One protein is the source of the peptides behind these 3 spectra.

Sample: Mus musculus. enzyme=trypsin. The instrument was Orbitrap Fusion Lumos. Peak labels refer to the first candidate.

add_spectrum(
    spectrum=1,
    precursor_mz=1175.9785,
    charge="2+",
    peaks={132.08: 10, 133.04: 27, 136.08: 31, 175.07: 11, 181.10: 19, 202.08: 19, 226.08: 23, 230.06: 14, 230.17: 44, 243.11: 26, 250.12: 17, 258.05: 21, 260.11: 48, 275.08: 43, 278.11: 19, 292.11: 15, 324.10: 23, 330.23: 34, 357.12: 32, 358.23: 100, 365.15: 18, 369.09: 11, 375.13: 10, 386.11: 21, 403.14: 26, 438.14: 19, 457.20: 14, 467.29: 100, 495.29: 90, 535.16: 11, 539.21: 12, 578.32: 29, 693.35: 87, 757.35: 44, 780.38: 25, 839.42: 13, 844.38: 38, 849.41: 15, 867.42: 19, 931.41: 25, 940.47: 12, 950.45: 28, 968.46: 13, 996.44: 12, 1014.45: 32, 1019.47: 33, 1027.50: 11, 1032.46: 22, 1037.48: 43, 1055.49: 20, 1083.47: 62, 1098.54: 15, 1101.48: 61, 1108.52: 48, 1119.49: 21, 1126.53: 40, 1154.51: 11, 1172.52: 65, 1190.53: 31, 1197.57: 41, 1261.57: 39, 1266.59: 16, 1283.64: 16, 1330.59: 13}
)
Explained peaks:
m/z 278.11: y2 +QM
m/z 358.23: b1 +[TMT6plex]-Q
m/z 495.29: b2 +H
m/z 757.35: b4 +M[Oxidation]D
m/z 844.38: b5 +S
m/z 931.41: b6 +S
m/z 1032.46: b7 +T
m/z 1119.49: b8 +S
m/z 1190.53: b9 +A
m/z 1261.57: b10 +A
m/z 260.11: y2-H2O
m/z 375.13: y3-NH3
m/z 535.16: y4-NH3
m/z 578.32: b3-CH4SO
m/z 693.35: b4-CH4SO
m/z 780.38: b5-CH4SO
m/z 867.42: b6-CH4SO
m/z 968.46: b7-CH4SO
m/z 1014.45: b7-H2O
m/z 1055.49: b8-CH4SO
m/z 1101.48: b8-H2O
m/z 1126.53: b9-CH4SO
m/z 1172.52: b9-H2O
m/z 1197.57: b10-CH4SO
m/z 1330.59: b11-H2O
m/z 330.23: a1
m/z 467.29: a2
m/z 175.07: internal SS
m/z 202.08: internal SN
m/z 243.11: internal NQ
m/z 275.08: internal C[Carbamidomethyl]N
m/z 324.10: internal YC[Carbamidomethyl]
m/z 365.15: internal SNY
m/z 403.14: internal C[Carbamidomethyl]NQ
m/z 438.14: internal NYC[Carbamidomethyl]
m/z 133.04: imm C(cam)
m/z 136.08: imm Y
m/z 230.17: whole tag
Top hit: [TMT6plex]-QHM[Oxidation]DSSTSAASSSNYC[Carbamidomethyl]NQM - 0.99

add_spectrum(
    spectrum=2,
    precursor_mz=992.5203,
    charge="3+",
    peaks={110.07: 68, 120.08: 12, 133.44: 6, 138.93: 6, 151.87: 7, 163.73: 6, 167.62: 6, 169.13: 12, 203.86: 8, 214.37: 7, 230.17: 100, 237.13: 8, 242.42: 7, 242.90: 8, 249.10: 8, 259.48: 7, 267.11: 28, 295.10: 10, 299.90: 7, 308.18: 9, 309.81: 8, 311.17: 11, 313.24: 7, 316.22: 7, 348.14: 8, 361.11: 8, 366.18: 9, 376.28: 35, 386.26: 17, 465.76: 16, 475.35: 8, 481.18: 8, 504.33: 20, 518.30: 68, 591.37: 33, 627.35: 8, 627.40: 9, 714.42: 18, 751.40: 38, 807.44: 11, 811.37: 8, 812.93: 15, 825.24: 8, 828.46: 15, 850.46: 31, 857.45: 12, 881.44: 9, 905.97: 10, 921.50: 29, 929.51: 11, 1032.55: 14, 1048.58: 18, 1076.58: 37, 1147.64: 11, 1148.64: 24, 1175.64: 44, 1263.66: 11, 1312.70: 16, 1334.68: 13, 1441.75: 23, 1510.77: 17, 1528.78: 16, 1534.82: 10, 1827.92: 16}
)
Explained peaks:
m/z 376.28: y1 +K[TMT6plex]
m/z 504.33: y2 +Q
m/z 591.37: y3 +S
m/z 751.40: y4 +C[Carbamidomethyl]
m/z 850.46: y5 +V
m/z 921.50: y6 +A
m/z 1263.66: y9 +DVQ
m/z 1334.68: y10 +A
m/z 1534.82: y12 +SL
m/z 518.30: b2 +C[Carbamidomethyl]K[TMT6plex]
m/z 308.18: b3^2 +P
m/z 714.42: b4 +V
m/z 828.46: b5 +N
m/z 929.51: b6 +T
m/z 1076.58: b7 +F
m/z 1175.64: b8 +V
m/z 1312.70: b9 +H
m/z 1441.75: b10 +E
m/z 1528.78: b11 +S
m/z 1827.92: b14 +LAD
m/z 1510.77: b11-H2O
m/z 1048.58: a7
m/z 1147.64: a8
m/z 237.13: internal VH
m/z 249.10: internal HE-H2O
m/z 267.11: internal HE
m/z 311.17: internal PVN
m/z 366.18: internal VHE
m/z 110.07: imm H
m/z 120.08: imm F
m/z 230.17: whole tag
Top hit: C[Carbamidomethyl]K[TMT6plex]PVNTFVHESLADVQAVC[Carbamidomethyl]SQK[TMT6plex] - 0.99

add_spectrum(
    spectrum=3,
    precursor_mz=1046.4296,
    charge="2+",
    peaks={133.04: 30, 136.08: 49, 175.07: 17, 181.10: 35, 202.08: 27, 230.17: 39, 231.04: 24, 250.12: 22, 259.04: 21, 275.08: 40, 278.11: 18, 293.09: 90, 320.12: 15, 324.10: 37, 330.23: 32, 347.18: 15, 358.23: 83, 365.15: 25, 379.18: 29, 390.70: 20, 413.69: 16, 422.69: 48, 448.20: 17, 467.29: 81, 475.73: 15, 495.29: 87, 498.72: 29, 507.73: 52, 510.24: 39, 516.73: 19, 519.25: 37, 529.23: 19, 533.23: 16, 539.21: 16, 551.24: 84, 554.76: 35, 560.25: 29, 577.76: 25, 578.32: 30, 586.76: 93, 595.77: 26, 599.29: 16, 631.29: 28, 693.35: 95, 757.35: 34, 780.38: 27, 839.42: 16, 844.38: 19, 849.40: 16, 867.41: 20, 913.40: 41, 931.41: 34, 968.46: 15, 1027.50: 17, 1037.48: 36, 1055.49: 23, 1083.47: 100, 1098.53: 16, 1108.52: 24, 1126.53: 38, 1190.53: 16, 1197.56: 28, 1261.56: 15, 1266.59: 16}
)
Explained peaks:
m/z 293.09: y2 +C[Carbamidomethyl]N
m/z 358.23: b1 +[TMT6plex]-Q
m/z 495.29: b2 +H
m/z 757.35: b4 +M[Oxidation]D
m/z 844.38: b5 +S
m/z 931.41: b6 +S
m/z 560.25: b8^2 +TS
m/z 1190.53: b9 +A
m/z 595.77: b9^2
m/z 1261.56: b10 +A
m/z 631.29: b10^2
m/z 275.08: y2-H2O
m/z 578.32: b3-CH4SO
m/z 693.35: b4-CH4SO
m/z 780.38: b5-CH4SO
m/z 867.41: b6-CH4SO
m/z 913.40: b6-H2O
m/z 968.46: b7-CH4SO
m/z 1055.49: b8-CH4SO
m/z 551.24: b8-H2O^2
m/z 1126.53: b9-CH4SO
m/z 586.76: b9-H2O^2
m/z 1197.56: b10-CH4SO
m/z 330.23: a1
m/z 467.29: a2
m/z 365.15: internal SNY
m/z 133.04: imm C(cam)
m/z 136.08: imm Y
m/z 230.17: whole tag
Top hit: [TMT6plex]-QHM[Oxidation]DSSTSAASSSNYC[Carbamidomethyl]N - 0.99

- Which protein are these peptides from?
  Ribonuclease pancreatic (RNASE1, P61823, Bos taurus).

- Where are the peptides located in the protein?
  QHMDSSTSAASSSNYCN (37-53), QHMDSSTSAASSSNYCNQM (37-55), CKPVNTFVHESLADVQAVCSQK (66-87).

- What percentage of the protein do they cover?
  They cover 27% of the protein, 41 of its 150 residues.